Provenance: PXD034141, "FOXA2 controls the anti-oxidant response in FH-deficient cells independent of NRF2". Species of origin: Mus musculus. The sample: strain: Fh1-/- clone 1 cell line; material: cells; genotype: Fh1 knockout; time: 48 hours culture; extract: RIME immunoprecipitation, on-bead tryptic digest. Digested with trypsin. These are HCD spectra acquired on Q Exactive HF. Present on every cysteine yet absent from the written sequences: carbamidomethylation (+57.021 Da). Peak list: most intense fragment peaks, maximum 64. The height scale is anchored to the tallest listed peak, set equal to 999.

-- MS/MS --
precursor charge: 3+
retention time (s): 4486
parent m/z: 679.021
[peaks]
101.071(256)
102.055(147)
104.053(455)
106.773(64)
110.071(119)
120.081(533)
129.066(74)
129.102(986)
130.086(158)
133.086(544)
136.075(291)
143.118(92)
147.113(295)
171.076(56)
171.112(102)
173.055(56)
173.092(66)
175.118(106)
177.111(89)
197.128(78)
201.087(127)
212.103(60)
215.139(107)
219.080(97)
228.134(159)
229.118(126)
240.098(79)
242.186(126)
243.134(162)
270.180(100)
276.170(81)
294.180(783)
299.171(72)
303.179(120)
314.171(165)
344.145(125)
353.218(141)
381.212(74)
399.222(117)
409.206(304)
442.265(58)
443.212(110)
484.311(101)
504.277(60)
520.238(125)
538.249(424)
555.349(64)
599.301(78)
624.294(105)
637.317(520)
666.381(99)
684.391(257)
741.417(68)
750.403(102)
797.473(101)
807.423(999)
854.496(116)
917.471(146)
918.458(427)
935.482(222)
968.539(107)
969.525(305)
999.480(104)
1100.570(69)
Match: LKLEAELGN[Deamidated]MQGLVEDFK
Probability: 0.70
Alternatives: LKLEAELGNMQGLVEDFK picked at isotope +1 (prob. 0.25)
A deamidated peptide is hard to tell from a heavier isotope of the unmodified one.
Protein: Keratin, type II cytoskeletal 8 (Krt8, P11679); Taxon: Mus musculus; Neutral mass: 2034.041 Da
Annotated peaks for the leading candidate: immonium Q 101.071; immonium E 102.055; immonium M 104.053; immonium F 120.081; y_1-H2O 129.102; y_1-NH3 130.086; int. LG-CO 143.118; y_1 147.113; int. LG 171.112; int. GN[Deamidated] 173.055; int. EA-CO 173.092; int. EA 201.087; int. LE-CO 215.139; int. VE 229.118; b_2 242.186; int. LE 243.134; int. GLV 270.180; y_2-H2O 276.170; y_2 294.180; int. QGL 299.171; int. LEA 314.171; int. VED 344.145; int. GLVE 399.222; y_3 409.206; int. KLEA 442.265; int. LEAE 443.212; b_4 484.311; y_4-H2O 520.238; y_4 538.249; b_5 555.349; y_5 637.317; b_6-H2O 666.381; b_6 684.391; y_6 750.403; b_7 797.473; y_7 807.423; b_8 854.496; y_8-H2O 917.471; y_8-NH3 918.458; y_8 935.482; b_9 969.525; b_10 1100.570